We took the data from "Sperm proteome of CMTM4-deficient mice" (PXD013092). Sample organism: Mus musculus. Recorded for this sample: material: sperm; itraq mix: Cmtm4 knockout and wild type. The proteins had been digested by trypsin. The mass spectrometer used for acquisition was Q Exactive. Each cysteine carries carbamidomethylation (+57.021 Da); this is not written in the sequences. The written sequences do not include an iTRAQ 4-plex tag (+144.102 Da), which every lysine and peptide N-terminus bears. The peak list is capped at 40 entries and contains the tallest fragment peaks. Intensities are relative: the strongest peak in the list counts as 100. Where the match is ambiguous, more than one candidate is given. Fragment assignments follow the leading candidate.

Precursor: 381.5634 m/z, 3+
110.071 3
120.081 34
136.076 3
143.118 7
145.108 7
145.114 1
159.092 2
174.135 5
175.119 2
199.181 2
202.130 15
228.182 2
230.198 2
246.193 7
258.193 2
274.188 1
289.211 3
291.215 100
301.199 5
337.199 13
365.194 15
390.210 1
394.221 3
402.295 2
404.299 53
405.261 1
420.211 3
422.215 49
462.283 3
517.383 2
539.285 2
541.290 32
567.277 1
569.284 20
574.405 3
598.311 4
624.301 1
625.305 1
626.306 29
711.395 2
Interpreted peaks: 291.215 = y1 +K; 404.299 = y2 +I; 517.383 = y3 +L; 574.405 = y4 +G; 202.130 = b1 +G; 365.194 = b2 +Y; 422.215 = b3 +G; 569.284 = b4 +F; 626.306 = b5 +G; 274.188 = y1-NH3; 174.135 = a1; 337.199 = a2; 394.221 = a3; 541.290 = a4; 598.311 = a5; 120.081 = immonium F; 136.076 = immonium Y; 145.108 = tag ion
Peptide matches: {"GYGFGLIK": 0.99}
Elemental formula: C50[13C]6H87N11[15N]2O12 | Theoretical neutral mass: 1141.6739 Da | Share of listed intensity explained: 88% | Cleavages seen: 7 of 7 | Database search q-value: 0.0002 | From protein: Non-selective voltage-gated ion channel VDAC1 (Vdac1, Q60932) | Taxon: Mus musculus | Precursor neutral mass: 1141.668 Da | Order taken from the database: none